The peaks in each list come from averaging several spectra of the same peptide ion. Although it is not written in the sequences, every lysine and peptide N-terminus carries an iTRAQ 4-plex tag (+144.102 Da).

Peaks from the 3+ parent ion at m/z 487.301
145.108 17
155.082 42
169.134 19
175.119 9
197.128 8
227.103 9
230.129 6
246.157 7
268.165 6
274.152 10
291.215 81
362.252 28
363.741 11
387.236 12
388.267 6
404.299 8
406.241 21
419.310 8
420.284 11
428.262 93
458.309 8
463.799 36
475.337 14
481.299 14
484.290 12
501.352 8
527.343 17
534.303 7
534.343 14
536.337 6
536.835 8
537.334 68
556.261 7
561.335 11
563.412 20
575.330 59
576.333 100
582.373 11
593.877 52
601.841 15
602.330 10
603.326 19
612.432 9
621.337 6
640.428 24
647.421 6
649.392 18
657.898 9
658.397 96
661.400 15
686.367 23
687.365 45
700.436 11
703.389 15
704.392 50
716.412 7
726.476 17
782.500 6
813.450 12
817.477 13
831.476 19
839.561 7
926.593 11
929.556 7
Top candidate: EIFSLYKK
Estimated confidence: 99%
Could also be: none found
Theoretical neutral mass: 1458.8812 Da; Bond coverage: 7 of 7
Explained peaks: 145.108 is intact tag; 246.157 is a(1); 274.152 is b(1); 291.215 is y(1); 363.741 is y(3)^2+; 387.236 is b(2); 420.284 is y(4)^2+; 463.799 is y(5)^2+; 481.299 is p-H2O^3+; 534.303 is b(3); 537.334 is y(6)^2+; 563.412 is y(2); 593.877 is y(7)^2+; 603.326 is b(4)-H2O; 621.337 is b(4); 716.412 is b(5)-H2O; 726.476 is y(3); 839.561 is y(4); 926.593 is y(5)

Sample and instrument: This sample is of Plasmodium falciparum origin. Peptide fragmentation: HCD.